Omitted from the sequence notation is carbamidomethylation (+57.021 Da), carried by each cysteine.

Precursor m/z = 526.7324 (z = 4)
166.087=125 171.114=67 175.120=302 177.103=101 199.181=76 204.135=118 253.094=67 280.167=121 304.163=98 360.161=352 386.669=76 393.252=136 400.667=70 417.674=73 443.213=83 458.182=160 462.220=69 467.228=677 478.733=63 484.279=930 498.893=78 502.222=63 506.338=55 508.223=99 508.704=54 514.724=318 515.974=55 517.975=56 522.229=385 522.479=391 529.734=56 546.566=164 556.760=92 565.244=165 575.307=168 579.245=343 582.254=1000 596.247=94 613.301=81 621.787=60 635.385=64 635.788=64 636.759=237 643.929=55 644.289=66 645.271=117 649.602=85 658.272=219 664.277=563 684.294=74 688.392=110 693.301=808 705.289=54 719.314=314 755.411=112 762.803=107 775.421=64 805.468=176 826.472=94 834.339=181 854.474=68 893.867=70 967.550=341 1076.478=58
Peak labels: 175.120 y1 +R, 304.163 y2 +E, 467.228 y3 +Y, 582.254 y4 +D, 719.314 y5 +H, 360.161 y5++, 834.339 y6 +D, 417.674 y6++, 1076.478 y8 +EI, 893.867 y14++, 596.247 y14+++, 645.271 y15+++ +F, 664.277 y16+++ +G, 171.114 b2 +LG, 529.734 y8-H2O++, 522.229 p-H2O++++, 522.479 p-NH3++++, 253.094 int. DH
ID: LGFTQSQIDEIDHDYER and a calcium ion in place of two protons (+37.947 Da), position not fixed by the fragments, 0.90
Protein match: Receptor-interacting serine/threonine-protein kinase 1 (RIPK1, Q13546)
Protein's organism: Homo sapiens
Precursor neutral mass: 2102.900 Da

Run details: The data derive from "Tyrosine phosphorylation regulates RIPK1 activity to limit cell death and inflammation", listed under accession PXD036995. The sample material stems from Homo sapiens. Conditions of this sample: strain: HEK293T; material: cells; genotype: overexpression of Flag-tagged human RIPK1; treatment: anti-Flag pull-down of Flag-RIPK1; extract: anti-Flag immunoprecipitate, in-gel tryptic digest. The digest was prepared with trypsin. Mass spectrometer Orbitrap Fusion, fragmentation HCD.